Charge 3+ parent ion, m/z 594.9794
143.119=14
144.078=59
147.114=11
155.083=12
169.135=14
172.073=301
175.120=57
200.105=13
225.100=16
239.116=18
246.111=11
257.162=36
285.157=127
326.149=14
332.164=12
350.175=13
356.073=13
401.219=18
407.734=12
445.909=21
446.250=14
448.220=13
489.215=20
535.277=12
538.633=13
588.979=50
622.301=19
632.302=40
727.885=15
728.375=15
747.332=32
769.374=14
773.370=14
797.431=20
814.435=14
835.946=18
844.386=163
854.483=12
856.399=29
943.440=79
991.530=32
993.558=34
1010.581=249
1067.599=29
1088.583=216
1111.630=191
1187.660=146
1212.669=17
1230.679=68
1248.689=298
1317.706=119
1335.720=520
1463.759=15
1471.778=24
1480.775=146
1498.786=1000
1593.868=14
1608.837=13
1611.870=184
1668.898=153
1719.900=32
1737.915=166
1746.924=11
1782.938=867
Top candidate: (cam)-GGIYSHTPVSLGRPER 85%
PTMs: carbamidomethylation on the N-terminus; Elemental formula: C77H123N25O24; Error: -0.5 ppm; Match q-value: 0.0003; Protein: Tubulointerstitial nephritis antigen-like (TINAGL1, Q9GZM7); Precursor neutral mass: 1781.916 Da; Order taken from the database: P8-V9, S10-R13, P14-E15
Peak identities:
143.119=14 = unassigned
144.078=59 = a2
147.114=11 = unassigned
155.083=12 = unassigned
169.135=14 = unassigned
172.073=301 = b2
175.120=57 = y1
200.105=13 = unassigned
225.100=16 = SH internal
239.116=18 = HT internal
246.111=11 = unassigned
257.162=36 = a3
285.157=127 = b3
326.149=14 = SHT internal
332.164=12 = unassigned
350.175=13 = unassigned
356.073=13 = unassigned
401.219=18 = y3
407.734=12 = y7++
445.909=21 = unassigned
446.250=14 = unassigned
448.220=13 = b4
489.215=20 = YSHT internal
535.277=12 = unassigned
538.633=13 = unassigned
588.979=50 = precursor-H2O+++
622.301=19 = unassigned
632.302=40 = unassigned
727.885=15 = unassigned
728.375=15 = unassigned
747.332=32 = unassigned
769.374=14 = unassigned
773.370=14 = b7
797.431=20 = y7-NH3
814.435=14 = unassigned
835.946=18 = unassigned
844.386=163 = unassigned
854.483=12 = unassigned
856.399=29 = unassigned
943.440=79 = unassigned
991.530=32 = unassigned
993.558=34 = y9-NH3
1010.581=249 = y9
1067.599=29 = unassigned
1088.583=216 = unassigned
1111.630=191 = y10
1187.660=146 = unassigned
1212.669=17 = unassigned
1230.679=68 = y11-H2O
1248.689=298 = y11
1317.706=119 = y12-H2O
1335.720=520 = y12
1463.759=15 = unassigned
1471.778=24 = unassigned
1480.775=146 = y13-H2O
1498.786=1000 = y13
1593.868=14 = y14-H2O
1608.837=13 = b15
1611.870=184 = y14
1668.898=153 = y15
1719.900=32 = unassigned
1737.915=166 = unassigned
1746.924=11 = unassigned
1782.938=867 = precursor

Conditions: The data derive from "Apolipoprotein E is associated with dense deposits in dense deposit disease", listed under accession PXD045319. The sample comes from Homo sapiens. Conditions of this sample: material: laser-microdissected glomeruli (FFPE kidney biopsy); clinical group: C3 glomerulonephritis. The enzyme used for digestion was trypsin.